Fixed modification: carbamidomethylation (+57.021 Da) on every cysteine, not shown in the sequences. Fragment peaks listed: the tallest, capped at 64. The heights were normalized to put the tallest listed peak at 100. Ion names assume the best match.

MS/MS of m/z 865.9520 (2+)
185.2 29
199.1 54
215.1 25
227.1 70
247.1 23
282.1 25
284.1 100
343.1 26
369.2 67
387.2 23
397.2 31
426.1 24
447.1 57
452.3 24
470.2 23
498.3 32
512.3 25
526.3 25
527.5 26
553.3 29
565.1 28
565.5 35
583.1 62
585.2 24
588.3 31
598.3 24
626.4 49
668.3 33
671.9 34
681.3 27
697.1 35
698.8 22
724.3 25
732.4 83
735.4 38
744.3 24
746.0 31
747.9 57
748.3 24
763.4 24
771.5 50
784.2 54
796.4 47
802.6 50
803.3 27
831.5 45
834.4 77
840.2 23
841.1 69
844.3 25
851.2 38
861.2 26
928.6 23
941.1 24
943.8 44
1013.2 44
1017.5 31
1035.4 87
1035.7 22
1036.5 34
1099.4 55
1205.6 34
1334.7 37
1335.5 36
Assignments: a2+ = 199.1, b2+ = 227.1, b3+ = 284.1, y3-NH3+ = 343.1, a4+ = 369.2, b4+ = 397.2, y4+ = 447.1, a5+ = 498.3, b5+ = 526.3, y14++ = 724.3, y7+ = 732.4, b8-H2O+ = 735.4, y8+ = 831.5, y10+ = 1035.4, y12+ = 1205.6, y13+ = 1334.7, y13+ isotope = 1335.5
Proposed peptide: PEGIEGIGFVGEVSNVK
Confidence in the match: 0.99
Modifications: none | Calculated mass: 1729.8887 Da | Mass error: +0.5 ppm | Explained intensity: 35% | Backbone bonds with an ion: 8 of 16 | Protein: Acetylglutamate kinase (argB, Q116Q9) | Residues: 142-158 | Precursor neutral mass: 1729.889 Da | Order not fixed by the main ion series: P1-E2, G6-I7, G8-F9, G11-V13, S14-K17

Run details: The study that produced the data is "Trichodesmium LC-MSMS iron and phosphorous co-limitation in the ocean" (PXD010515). The sample material stems from Trichodesmium erythraeum IMS101. Trichodesmium erythraeum IMS101 was grown under replete, iron-limited, phosphorus-limited and Fe/P co-limited conditions. Cell lines had been selected under 380 or 750 ppm CO2 for about 7 years. The study compares label-free proteomes across nutrient and CO2 treatments with three biological replicates each. Conditions of this sample: strain: IMS101. Proteolytic enzyme: trypsin. Source instrument: Orbitrap Fusion. Low-resolution MS/MS; allow 0.5 m/z on fragment masses.